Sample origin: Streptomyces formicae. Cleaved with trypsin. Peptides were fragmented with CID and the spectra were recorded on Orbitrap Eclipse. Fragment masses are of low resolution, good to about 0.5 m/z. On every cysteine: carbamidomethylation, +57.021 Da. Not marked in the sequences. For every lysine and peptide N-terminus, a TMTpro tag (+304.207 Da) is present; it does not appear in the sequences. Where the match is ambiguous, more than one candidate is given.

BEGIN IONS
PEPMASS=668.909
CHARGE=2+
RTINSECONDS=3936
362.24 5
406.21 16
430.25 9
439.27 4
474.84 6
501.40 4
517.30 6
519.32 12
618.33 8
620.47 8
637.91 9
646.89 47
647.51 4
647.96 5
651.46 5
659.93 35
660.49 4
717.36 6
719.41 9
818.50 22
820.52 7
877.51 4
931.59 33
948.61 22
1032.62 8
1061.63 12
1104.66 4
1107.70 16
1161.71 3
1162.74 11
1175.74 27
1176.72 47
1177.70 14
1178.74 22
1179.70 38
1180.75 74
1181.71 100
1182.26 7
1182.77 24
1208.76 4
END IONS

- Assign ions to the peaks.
  b1 406.21, b2-18 501.40, y5 517.30, b2 519.32, y6 618.33, b3 620.47, prec-18^2 659.93, y7 717.36, b4 719.41, y8 818.50, b5 820.52, b6 877.51, y9 931.59, b7 948.61, b8 1061.63, b9 1162.74

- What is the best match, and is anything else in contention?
  TITVTGALTR, 0.99

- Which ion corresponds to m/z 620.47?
  Assignment for m/z 620.47: b3, i.e. the first 3 residues (TIT), charge 1+.